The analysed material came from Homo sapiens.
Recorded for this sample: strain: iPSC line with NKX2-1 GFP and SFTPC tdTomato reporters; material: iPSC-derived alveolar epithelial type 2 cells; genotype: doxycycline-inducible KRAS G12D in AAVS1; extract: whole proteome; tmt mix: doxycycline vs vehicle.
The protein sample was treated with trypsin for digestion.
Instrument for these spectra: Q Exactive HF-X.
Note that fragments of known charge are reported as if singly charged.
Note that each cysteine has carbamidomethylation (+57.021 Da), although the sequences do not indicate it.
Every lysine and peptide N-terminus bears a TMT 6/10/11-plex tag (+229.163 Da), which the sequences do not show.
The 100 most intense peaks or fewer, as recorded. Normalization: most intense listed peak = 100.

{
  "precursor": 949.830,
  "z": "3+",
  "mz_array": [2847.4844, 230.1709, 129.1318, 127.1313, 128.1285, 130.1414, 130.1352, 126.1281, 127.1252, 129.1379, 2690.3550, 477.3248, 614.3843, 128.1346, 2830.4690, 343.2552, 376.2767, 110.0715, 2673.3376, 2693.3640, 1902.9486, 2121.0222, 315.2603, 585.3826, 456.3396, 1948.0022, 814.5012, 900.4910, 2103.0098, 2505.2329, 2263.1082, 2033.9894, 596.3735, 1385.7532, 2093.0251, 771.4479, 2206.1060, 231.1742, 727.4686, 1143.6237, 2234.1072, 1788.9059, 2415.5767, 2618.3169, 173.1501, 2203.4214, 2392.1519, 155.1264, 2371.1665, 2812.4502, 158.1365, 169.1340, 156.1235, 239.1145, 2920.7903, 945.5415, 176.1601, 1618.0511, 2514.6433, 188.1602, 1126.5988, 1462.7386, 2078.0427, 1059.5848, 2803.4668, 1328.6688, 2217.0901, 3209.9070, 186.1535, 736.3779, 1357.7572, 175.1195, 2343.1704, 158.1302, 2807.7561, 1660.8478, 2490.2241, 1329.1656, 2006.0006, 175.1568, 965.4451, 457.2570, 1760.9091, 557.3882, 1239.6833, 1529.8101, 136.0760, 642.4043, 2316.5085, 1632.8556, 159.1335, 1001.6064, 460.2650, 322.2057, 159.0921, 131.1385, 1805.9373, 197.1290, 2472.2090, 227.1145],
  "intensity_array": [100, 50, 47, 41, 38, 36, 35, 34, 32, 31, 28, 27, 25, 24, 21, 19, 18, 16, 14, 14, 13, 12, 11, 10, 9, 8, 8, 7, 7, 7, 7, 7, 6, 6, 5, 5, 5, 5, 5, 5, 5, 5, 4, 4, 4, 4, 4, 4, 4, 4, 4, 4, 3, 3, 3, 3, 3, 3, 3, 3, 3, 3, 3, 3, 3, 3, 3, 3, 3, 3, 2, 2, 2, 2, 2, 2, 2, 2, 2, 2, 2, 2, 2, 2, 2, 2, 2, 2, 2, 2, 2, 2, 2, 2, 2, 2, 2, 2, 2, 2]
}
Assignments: 110.0715 -> Imm-H, 126.1281 -> reporter, 127.1252 -> reporter, 127.1313 -> reporter, 128.1285 -> reporter, 128.1346 -> reporter, 129.1318 -> reporter, 129.1379 -> reporter, 130.1352 -> reporter, 130.1414 -> reporter, 131.1385 -> reporter, 230.1709 -> tag ion, 231.1742 -> tag ion isotope, 239.1145 -> internal-HT, 315.2603 -> a1, 343.2552 -> b1, 376.2767 -> y1, 456.3396 -> b2, 477.3248 -> y2, 557.3882 -> a3, 585.3826 -> b3, 596.3735 -> y3-H2O, 614.3843 -> y3, 642.4043 -> b4, 727.4686 -> y4, 771.4479 -> b5, 814.5012 -> y5, 900.4910 -> b6, 945.5415 -> y6, 1059.5848 -> y7, 1126.5988 -> b8-NH3, 1143.6237 -> b8, 1239.6833 -> b9-NH3, 1357.7572 -> a10, 1385.7532 -> b10, 1462.7386 -> y11, 1529.8101 -> b12, 1632.8556 -> a13, 1660.8478 -> b13, 1760.9091 -> a14, 1788.9059 -> b14, 1902.9486 -> b15, 1948.0022 -> y15, 2006.0006 -> a16, 2033.9894 -> b16, 2093.0251 -> a17, 2103.0098 -> b17-H2O, 2121.0222 -> b17, 2206.1060 -> a18, 2217.0901 -> b18-NH3, 2234.1072 -> b18, 2263.1082 -> y18, 2343.1704 -> a19, 2371.1665 -> b19, 2392.1519 -> y19, 2472.2090 -> b20, 2505.2329 -> y20, 2847.4844 -> prec
Candidates, best first: {"LLEGEESRLESGMQNMSIHTK": "confident, 99%"}
Modifications: only the fixed ones
Formula: C114[13C]8H205N31[15N]2O40S2
Explained intensity: 81%
Bonds covered: 17 of 20
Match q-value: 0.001
Source protein: Keratin, type II cytoskeletal 8 (KRT8, P05787)
Order not shown by the fragments: S7-R8, L9-E10, S11-G12